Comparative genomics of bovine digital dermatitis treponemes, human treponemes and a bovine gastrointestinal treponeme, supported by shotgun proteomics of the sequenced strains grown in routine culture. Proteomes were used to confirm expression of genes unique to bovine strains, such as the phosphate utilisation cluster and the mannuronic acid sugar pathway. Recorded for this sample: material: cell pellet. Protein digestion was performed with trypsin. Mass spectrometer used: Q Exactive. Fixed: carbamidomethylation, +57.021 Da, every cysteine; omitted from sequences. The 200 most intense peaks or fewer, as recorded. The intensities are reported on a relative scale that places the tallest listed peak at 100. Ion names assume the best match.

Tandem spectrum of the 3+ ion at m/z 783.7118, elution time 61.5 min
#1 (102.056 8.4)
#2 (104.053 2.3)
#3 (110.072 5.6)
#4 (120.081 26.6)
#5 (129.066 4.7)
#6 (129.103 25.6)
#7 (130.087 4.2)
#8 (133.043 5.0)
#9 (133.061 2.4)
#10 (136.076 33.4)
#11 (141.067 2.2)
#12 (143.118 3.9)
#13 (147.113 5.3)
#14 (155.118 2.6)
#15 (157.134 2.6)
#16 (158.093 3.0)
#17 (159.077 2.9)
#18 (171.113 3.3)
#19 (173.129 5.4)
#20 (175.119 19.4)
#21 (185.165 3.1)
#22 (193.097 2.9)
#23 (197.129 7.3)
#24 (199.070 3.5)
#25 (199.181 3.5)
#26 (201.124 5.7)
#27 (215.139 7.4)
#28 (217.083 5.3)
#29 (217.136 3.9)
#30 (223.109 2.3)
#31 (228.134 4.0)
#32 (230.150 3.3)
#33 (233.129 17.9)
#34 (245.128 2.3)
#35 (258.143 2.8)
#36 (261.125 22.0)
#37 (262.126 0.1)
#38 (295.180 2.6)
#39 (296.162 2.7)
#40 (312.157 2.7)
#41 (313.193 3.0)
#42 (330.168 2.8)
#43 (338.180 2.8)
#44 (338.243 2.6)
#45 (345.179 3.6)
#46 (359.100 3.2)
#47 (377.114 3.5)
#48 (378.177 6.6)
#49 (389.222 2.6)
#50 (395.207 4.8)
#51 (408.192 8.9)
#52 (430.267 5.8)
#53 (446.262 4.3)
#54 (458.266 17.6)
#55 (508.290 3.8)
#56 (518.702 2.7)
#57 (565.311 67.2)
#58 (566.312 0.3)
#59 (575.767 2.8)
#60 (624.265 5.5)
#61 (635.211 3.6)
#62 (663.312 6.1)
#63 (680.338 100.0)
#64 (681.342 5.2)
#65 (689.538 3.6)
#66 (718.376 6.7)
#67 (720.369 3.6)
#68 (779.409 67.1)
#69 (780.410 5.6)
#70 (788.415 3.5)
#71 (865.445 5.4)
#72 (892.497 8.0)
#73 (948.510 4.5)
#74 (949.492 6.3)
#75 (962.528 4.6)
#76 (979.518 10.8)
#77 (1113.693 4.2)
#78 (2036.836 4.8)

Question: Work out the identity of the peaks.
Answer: 175.12 y1 +R, 338.18 y2 +Y, 395.21 y3 +G, 508.29 y4 +L, 565.31 y5 +G, 680.34 y6 +N(+0.98), 779.41 y7 +V, 892.50 y8 +L, 979.52 y9 +S, 230.15 b2 +KT, 345.18 b3 +D, 458.27 b4 +I, 718.38 b6 +PY, 865.45 b7 +F, 158.09 y1-17, 378.18 y3-17, 663.31 y6-17, 430.27 a4, 143.12 internal GL-28, 171.11 internal GL, 173.13 internal SL-28, 199.07 internal TD-18, 201.12 internal SL, 217.08 internal TD, 228.13 internal GLG, 233.13 internal PY-28, 261.13 internal PY, 312.16 internal TDI-18, 330.17 internal TDI, 359.10 internal TDC-18, 377.11 internal TDC, 408.19 internal PYF, 624.27 internal PYFTD, 102.06 immonium E, 120.08 immonium F, 133.04 immonium C(cam), 136.08 immonium Y, 262.13 internal PY isotope, 566.31 y5 isotope, 681.34 y6 isotope, 780.41 y7 isotope

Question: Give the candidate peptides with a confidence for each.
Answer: KTDIPYFTDCESLVN(+0.98)GLGYR
Confidence: near certain
Close rivals: none

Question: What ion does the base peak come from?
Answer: Ion y6 is the peak at m/z 680.338: the last 6 residues (NGLGYR), charge 1+.

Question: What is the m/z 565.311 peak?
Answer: Peak m/z 565.311 -> y5: the last 5 residues (GLGYR), charge 1+.